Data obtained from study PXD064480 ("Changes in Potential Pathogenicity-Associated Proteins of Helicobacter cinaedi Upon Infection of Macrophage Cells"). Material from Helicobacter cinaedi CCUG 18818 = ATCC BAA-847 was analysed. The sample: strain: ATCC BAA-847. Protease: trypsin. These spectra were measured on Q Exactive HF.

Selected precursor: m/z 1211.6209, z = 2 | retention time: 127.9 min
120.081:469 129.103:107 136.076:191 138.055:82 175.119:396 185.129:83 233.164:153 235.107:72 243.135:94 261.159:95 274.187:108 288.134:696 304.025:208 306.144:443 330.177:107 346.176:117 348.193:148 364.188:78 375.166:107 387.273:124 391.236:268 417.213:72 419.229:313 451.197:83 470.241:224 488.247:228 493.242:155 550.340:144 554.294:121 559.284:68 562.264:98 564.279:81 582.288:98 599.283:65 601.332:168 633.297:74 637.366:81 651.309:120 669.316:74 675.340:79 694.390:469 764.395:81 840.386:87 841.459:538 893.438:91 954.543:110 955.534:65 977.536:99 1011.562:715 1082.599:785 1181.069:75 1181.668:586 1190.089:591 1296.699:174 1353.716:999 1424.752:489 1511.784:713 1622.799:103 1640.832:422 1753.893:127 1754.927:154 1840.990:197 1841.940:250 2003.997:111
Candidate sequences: {"ASFIYSLESAGDVAGLFGSYLVR": "99%"}
Formula: C112H168N26O34
Calculated monoisotopic mass: 2421.2216 Da
Share of listed intensity explained: 76%
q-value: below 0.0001
Measured neutral mass: 2421.227 Da
Peaks accounted for:
mz,ion
120.081,Imm-F
136.076,Imm-Y
175.119,y1
233.164,internal FI-CO
235.107,internal SF
243.135,internal LE
261.159,internal FI
274.187,y2
288.134,b3-H2O
306.144,b3
346.176,internal IYS-H2O
348.193,internal SFI
364.188,internal IYS
387.273,y3
391.236,a4
419.229,b4
550.340,y4
554.294,a5
564.279,b5-H2O
582.288,b5
637.366,y5
651.309,b6-H2O
669.316,b6
694.390,y6
764.395,b7-H2O
841.459,y7
893.438,b8-H2O
954.543,y8
1011.562,y9
1082.599,y10
1181.668,y11
1296.699,y12
1353.716,y13
1424.752,y14
1511.784,y15
1622.799,y16-H2O
1640.832,y16
1753.893,y17
2003.997,y19